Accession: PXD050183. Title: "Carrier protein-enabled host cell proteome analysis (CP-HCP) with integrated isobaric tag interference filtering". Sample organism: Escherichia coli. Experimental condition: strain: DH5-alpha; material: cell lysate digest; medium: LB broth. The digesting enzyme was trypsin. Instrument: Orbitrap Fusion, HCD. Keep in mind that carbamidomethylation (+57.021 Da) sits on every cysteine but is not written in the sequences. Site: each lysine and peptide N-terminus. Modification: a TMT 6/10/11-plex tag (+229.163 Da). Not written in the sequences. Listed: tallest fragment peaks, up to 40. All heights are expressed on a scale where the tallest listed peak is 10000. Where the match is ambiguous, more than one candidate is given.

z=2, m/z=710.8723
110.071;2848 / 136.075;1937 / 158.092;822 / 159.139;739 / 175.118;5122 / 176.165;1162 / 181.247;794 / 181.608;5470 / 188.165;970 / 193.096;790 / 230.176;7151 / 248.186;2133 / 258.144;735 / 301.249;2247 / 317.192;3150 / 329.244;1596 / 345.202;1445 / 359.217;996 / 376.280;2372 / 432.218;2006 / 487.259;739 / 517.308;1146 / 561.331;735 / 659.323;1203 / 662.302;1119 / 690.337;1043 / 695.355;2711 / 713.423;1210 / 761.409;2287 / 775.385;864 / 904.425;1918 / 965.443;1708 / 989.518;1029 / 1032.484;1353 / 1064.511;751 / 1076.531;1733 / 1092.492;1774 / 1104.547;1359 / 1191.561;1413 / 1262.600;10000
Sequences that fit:
  VTMAELDDAAR (99%)
Modifications: only the fixed ones | Chemical formula: C56[13C]4H102N15[15N]O21S | Monoisotopic mass: 1419.7231 Da | Mass error: +4.9 ppm | Share of listed intensity explained: 27% | Species: Escherichia coli | Residues whose order the peaks leave open: T2-M3, A4-E5, L6-D7
Identified fragments: y1-NH3 (158.092), y1 (175.118), a1 (301.249), y3 (317.192), b1 (329.244), y4 (432.218), b3 (561.331), b5 (761.409), b7 (989.518), y10 (1092.492), b8 (1104.547)